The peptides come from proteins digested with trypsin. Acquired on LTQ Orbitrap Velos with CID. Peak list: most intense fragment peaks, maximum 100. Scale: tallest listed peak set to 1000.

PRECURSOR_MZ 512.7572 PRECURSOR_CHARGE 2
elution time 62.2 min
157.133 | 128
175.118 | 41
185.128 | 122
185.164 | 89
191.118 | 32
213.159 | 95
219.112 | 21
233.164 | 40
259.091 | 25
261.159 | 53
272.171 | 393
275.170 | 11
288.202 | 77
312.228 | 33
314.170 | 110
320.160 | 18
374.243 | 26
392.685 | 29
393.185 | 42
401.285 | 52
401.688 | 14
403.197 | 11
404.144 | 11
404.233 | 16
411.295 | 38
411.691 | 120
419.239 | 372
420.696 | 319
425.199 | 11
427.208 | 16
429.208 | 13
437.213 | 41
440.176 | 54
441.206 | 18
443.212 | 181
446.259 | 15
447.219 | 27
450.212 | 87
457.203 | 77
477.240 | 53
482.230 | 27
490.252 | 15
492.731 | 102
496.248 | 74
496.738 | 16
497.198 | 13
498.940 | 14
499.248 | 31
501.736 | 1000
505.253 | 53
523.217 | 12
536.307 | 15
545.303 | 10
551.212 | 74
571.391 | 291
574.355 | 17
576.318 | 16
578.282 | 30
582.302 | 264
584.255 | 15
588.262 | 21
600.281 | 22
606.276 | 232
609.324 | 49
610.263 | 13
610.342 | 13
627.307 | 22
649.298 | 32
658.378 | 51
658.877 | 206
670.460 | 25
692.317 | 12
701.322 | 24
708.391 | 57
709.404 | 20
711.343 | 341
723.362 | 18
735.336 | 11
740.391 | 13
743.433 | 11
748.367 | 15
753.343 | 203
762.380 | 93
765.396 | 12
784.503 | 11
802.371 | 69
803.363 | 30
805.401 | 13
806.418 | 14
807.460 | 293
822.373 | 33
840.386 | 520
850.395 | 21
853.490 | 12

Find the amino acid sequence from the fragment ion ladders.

Precursor neutral mass is 1023.500 Da (m/z 512.7572, charge state 2+).

From the C-terminus, the y series, with water plus one proton (19.018) as its origin:
y1 175.118: +156.100 = R
y2 272.171: +97.053 = P
y3 419.239: +147.068 = F
y4 582.302: +163.063 = Y
y5 711.343: +129.041 = E
y6 840.386: +129.043 = E
What remains between the final y ion and the whole peptide (MH+)? 184.12 = a gap that fits A + L/I (order open)

b ladder as read from the N-terminus, with a proton (1.007) as the base:
b2 185.128: +184.121 = a gap that fits A + L/I (order open)
b3 314.170: +129.042 = E
b4 443.212: +129.042 = E
b5 606.276: +163.064 = Y
b6 753.343: +147.067 = F
b7 850.395: +97.052 = P
From: last b ion; to: whole peptide (MH+ - H2O); difference: 156.10 = R

These singly charged ions give only part of the sequence: {184.121}EEYFPR.

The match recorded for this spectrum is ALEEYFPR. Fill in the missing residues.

184.121 = AL (calculated 184.121)
Total: 1023.503 Da calculated, 1023.500 Da from the precursor.

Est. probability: 0.99
Peak labels: y6 at 840.386, y2 at 272.171, y3 at 419.239, y5 at 711.343, y6^2 at 420.696, y4 at 582.302, b5 at 606.276, b6 at 753.343, b4 at 443.212, a2 at 157.133, b2 at 185.128, y6-H2O^2 at 411.691, b3 at 314.170, y7^2 at 477.240, y1 at 175.118, y6-H2O at 822.373, a5 at 578.282, internal EE at 259.091, b7 at 850.395, b5-H2O at 588.262, b4-H2O at 425.199, b6-H2O at 735.336